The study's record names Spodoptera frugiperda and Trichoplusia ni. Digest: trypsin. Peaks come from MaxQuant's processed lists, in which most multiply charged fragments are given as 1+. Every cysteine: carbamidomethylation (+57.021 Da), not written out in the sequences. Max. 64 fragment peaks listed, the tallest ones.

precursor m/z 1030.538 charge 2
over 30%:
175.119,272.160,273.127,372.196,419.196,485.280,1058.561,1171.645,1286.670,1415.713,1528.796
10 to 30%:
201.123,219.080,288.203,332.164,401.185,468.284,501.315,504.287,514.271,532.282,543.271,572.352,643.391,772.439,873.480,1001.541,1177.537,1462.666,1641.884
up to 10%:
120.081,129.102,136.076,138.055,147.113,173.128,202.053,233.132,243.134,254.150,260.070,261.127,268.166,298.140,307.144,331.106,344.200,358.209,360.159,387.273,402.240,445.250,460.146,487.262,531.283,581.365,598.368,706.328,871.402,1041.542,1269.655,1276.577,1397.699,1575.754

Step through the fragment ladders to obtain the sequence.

The 2+ precursor ion, m/z 1030.538, has neutral mass 2059.061 Da.

y series, C-terminal residue first, counted from water plus a proton (19.018):
y1 175.119: +156.101 = R
y2 288.203: +113.084 = L/I
y3 387.273: +99.070 = V
y4 501.315: +114.042 = N
y5 572.352: +71.037 = A
y6 643.391: +71.039 = A
y7 772.439: +129.048 = E
y8 873.480: +101.041 = T
y9 1001.541: +128.061 = Q
y10 1058.561: +57.020 = G
y11 1171.645: +113.084 = L/I
y12 1286.670: +115.025 = D
y13 1415.713: +129.043 = E
y14 1528.796: +113.083 = L/I
y15 1641.884: +113.088 = L/I
Step from the final y ion to the whole peptide (MH+): 418.18 = a gap of unknown composition

b series (read from the N-terminus; start 1.007, a proton):
b2 201.123: +200.116 = maybe L/I + S, or T + V; order not shown
b3 272.160: +71.037 = A
b4 419.196: +147.036 = M(+15.99)
b5 532.282: +113.086 = L/I

So far the sequence reads [200.116]AM(ox)LLEDLGQTEAANVLR, with masses in place of the unread parts. Each L may be isoleucine.

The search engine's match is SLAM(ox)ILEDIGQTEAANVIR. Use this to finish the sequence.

SL weighs 200.116, for the gap of 200.116.
The peptide's calculated mass is 2059.062 Da.

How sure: 0.99
Peak assignments: 175.119 y1 | 288.203 y2 | 387.273 y3 | 501.315 y4 | 572.352 y5 | 643.391 y6 | 772.439 y7 | 873.480 y8 | 1001.541 y9 | 1058.561 y10 | 1171.645 y11 | 1286.670 y12 | 1415.713 y13 | 1528.796 y14 | 1641.884 y15 | 201.123 b2 | 272.160 b3 | 419.196 b4 | 532.282 b5 | 1269.655 y12-NH3 | 1397.699 y13-H2O | 254.150 b3-H2O | 401.185 b4-H2O | 468.284 b5-CH4SO | 514.271 b5-H2O | 581.365 b6-CH4SO | 173.128 a2 | 504.287 a5 | 219.080 internal AM(ox) | 233.132 internal M(ox)I-CO | 243.134 internal LE | 261.127 internal M(ox)I | 332.164 internal LAM(ox) | 445.250 internal LAM(ox)I